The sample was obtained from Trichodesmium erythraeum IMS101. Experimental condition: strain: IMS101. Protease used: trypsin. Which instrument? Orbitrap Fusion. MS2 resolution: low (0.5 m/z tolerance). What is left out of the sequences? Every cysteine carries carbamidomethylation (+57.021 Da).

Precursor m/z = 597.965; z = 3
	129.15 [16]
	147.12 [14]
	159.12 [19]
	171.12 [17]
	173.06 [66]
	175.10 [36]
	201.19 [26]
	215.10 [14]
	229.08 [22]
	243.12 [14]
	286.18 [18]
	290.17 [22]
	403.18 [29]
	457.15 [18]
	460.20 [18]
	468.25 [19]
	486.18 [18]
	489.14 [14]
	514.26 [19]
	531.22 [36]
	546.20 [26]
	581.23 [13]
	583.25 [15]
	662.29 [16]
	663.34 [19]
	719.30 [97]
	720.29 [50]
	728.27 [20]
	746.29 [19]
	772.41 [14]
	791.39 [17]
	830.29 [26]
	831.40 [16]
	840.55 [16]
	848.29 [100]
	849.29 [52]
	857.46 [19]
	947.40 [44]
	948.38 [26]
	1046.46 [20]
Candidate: SLSTDLEVVEGMQIDR [secure, 99%]
Modifications: none | Formula: C74H126N20O29S | Matched intensity: 68% | Protein match: Chaperonin GroEL 1 (groEL1, Q119S1) | Neutral mass: 1790.873 Da | Order not fixed by the main ion series: S1-L2, S3-E7
Labelled peaks: 175.10 y1, 290.17 y2, 403.18 y3, 531.22 y4, 662.29 y5, 719.30 y6, 848.29 y7, 947.40 y8, 1046.46 y9, 201.19 b2, 746.29 b7, 514.26 y4-NH3, 830.29 y7-H2O, 486.18 b5-H2O, 728.27 b7-H2O, 173.06 a2, 720.29 y6 isotope, 831.40 y7-H2O isotope, 849.29 y7 isotope, 948.38 y8 isotope